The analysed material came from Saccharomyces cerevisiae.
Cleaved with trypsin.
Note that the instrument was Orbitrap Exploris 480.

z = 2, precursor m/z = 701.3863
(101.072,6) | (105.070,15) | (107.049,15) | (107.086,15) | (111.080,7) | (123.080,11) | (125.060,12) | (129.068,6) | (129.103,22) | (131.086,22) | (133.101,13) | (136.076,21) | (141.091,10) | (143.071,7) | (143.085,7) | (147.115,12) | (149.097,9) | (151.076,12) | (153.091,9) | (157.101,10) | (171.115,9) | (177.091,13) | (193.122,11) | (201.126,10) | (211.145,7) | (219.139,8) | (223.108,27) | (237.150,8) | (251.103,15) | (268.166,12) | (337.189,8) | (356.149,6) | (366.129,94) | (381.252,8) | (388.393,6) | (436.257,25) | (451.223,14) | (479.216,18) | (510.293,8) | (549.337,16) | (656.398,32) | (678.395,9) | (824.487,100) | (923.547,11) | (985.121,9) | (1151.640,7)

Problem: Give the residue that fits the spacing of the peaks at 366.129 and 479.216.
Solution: Observed difference: 113.087. Matching residue: leucine or isoleucine (L/I). Residue mass: 113.084.

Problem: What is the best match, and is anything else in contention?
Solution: SYDLVPAPAVIEK (99%)

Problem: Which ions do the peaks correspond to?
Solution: 129.103 y1-H2O+ | 136.076 Imm-Y | 147.115 y1+ | 223.108 a2+ | 251.103 b2+ | 268.166 int(VPA) | 337.189 int(PAPA) | 366.129 b3+ | 381.252 int(LVPA) | 436.257 int(PAPAV) | 479.216 b4+ | 510.293 int(PAVIE) | 549.337 int(PAPAVI) | 656.398 y6+ | 824.487 y8+ | 923.547 y9+

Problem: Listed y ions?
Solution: y1, y6, y8 and y9.

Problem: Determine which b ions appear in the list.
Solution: b2, b3 and b4.

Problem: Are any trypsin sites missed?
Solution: Zero.